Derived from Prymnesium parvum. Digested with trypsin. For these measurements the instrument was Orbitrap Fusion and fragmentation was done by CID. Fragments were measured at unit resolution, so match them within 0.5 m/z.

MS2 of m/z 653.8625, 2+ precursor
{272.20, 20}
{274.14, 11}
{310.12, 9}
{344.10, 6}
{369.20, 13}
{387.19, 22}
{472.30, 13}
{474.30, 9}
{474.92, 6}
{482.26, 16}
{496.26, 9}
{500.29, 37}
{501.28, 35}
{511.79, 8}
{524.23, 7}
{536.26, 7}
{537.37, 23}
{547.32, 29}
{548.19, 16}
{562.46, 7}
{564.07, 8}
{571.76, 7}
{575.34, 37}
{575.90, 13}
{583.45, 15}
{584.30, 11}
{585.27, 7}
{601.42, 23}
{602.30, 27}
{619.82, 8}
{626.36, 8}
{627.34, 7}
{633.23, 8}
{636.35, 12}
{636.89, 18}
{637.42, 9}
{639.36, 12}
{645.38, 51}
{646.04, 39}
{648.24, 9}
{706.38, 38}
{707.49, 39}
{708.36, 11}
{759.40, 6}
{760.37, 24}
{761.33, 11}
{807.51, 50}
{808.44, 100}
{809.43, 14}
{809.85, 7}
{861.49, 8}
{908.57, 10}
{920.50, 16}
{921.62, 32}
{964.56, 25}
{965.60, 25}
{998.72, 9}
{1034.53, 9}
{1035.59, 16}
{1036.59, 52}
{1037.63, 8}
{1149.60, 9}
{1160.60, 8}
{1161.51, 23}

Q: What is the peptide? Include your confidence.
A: SALDITPLSVYK
P(correct): 0.99

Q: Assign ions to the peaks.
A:
272.20 b3+
310.12 y2+
369.20 b4-H2O+
387.19 b4+
472.30 a5+
482.26 b5-H2O+
496.26 y4+
500.29 b5+
601.42 b6+
706.38 y6+
807.51 y7+
920.50 y8+
1035.59 y9+
1160.60 b11+

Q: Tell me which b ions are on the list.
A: b3, b4, b5, b6 and b11.

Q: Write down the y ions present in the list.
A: y2, y4, y6, y7, y8 and y9.

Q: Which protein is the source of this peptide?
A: NAD(P)(+)--arginine ADP-ribosyltransferase (AB1Y20_016448, A0AB34IFX3), residues 674 to 685.